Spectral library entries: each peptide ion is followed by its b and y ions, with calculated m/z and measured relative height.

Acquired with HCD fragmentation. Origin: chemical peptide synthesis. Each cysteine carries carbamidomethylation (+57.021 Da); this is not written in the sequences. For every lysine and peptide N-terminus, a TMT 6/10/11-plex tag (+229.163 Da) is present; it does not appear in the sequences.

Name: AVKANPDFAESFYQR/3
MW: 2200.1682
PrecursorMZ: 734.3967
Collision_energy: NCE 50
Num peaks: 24
175.119 61 y_1
301.207 100 b_1
303.178 10 y_2
379.270 18 b_3++
400.276 43 b_2
414.789 12 b_4++
466.241 8 y_3
471.810 37 b_5++
520.337 4 b_6++
577.850 64 b_7++
613.309 6 y_4
651.385 7 b_8++
686.903 3 b_9++
700.341 18 y_5
751.424 1 b_10++
757.534 7 b_3
828.571 2 b_4
829.384 3 y_6
900.421 5 y_7
942.614 5 b_5
1047.489 14 y_8
1154.693 1 b_7
1162.516 1 y_9
1259.569 3 y_10

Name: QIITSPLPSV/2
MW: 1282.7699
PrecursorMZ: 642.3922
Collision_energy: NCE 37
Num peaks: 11
118.086 1 y_1
205.118 24 y_2
302.171 100 y_3
358.229 21 b_1
415.255 1 y_4
471.313 38 b_2
584.397 34 b_3
685.445 25 b_4
772.477 44 b_5
869.529 4 b_6
982.613 25 b_7

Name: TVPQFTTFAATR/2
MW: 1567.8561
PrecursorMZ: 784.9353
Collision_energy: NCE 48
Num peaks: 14
175.119 31 y_1
276.167 6 y_2
331.218 100 b_1
347.204 5 y_3
418.241 7 y_4
430.286 49 b_2
527.339 1 b_3
565.309 5 y_5
655.398 19 b_4
666.357 4 y_6
767.405 3 y_7
802.466 3 b_5
914.473 2 y_8
1139.584 4 y_10

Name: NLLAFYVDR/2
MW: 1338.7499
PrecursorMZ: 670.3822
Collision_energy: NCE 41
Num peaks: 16
175.119 100 y_1
290.146 7 y_2
344.213 53 b_1
389.214 5 y_3
457.297 43 b_2
552.278 7 y_4
570.381 40 b_3
641.418 68 b_4
699.346 8 y_5
770.383 15 y_6
788.487 39 b_5
883.467 14 y_7
951.550 9 b_6
996.551 9 y_8
1050.619 1 b_7
1165.646 7 b_8

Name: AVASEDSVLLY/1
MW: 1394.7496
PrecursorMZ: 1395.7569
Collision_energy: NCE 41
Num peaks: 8
301.207 100 b_1
400.276 71 b_2
471.313 44 b_3
558.345 23 b_4
687.387 15 b_5
802.414 94 b_6
889.446 37 b_7
988.515 5 b_8

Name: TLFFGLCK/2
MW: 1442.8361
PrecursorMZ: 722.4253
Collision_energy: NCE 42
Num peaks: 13
331.218 100 b_1
376.276 63 y_1
444.302 75 b_2
536.306 49 y_2
591.370 63 b_3
649.390 16 y_3
706.412 51 y_4
738.439 25 b_4
795.460 43 b_5
853.480 37 y_5
908.544 10 b_6
1000.549 24 y_6
1113.633 8 y_7

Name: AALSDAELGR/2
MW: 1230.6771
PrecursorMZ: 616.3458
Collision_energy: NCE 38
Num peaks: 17
175.119 48 y_1
232.140 11 y_2
301.207 43 b_1
345.224 60 y_3
372.244 41 b_2
474.267 5 y_4
485.328 23 b_3
545.304 100 y_5
572.361 10 b_4
660.331 5 y_6
687.387 74 b_5
747.363 12 y_7
758.425 24 b_6
860.447 10 y_8
887.467 38 b_7
931.484 16 y_9
1000.551 5 b_8

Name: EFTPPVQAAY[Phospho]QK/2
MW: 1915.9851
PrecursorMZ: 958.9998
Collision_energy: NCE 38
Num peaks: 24
359.213 71 b_1
376.276 36 y_1
504.334 20 y_2
506.281 71 b_2
509.252 1 y_6++
607.329 100 b_3
655.839 37 y_9++
704.382 4 b_4
747.364 15 y_3
801.434 1 b_5
818.401 19 y_4
889.438 20 y_5
900.503 9 b_6
1017.497 1 y_6
1028.561 8 b_7
1099.599 6 b_8
1116.565 5 y_7
1170.636 3 b_9
1213.618 14 y_8
1310.671 29 y_9
1411.718 3 y_10
1413.665 2 b_10
1541.724 2 b_11
1558.787 2 y_11